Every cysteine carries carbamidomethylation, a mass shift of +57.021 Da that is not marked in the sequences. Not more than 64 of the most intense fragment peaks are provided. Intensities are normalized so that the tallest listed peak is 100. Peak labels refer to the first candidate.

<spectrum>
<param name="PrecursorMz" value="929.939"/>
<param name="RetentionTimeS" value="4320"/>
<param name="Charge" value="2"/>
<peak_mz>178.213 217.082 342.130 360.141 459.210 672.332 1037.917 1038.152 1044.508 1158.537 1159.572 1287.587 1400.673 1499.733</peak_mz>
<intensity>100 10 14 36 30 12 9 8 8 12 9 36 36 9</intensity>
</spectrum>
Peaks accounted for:
m/z 672.33: y5
m/z 1158.54: y8
m/z 1287.59: y9
m/z 1400.67: y10
m/z 1499.73: y11
m/z 360.14: b3
m/z 459.21: b4
m/z 342.13: b3-18
m/z 217.08: internal SE
Likeliest peptide: [+42.0106]-TSEVIEDEK[+114.0429]QFYSK (strong, 90%)
Molecular formula: C81H123N19O31
Theoretical neutral mass: 1857.8632 Da
Share of listed intensity explained: 59%
Backbone bonds with an ion: 5 of 13
Species: Homo sapiens
Stretches of unproven order: T1-E3, D7-K9, Q10-K14

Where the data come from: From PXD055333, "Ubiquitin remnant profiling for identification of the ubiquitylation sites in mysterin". Species sampled: Homo sapiens. The proteins were cleaved with trypsin. The instrument in this experiment was Orbitrap Fusion Lumos; ions were fragmented by HCD.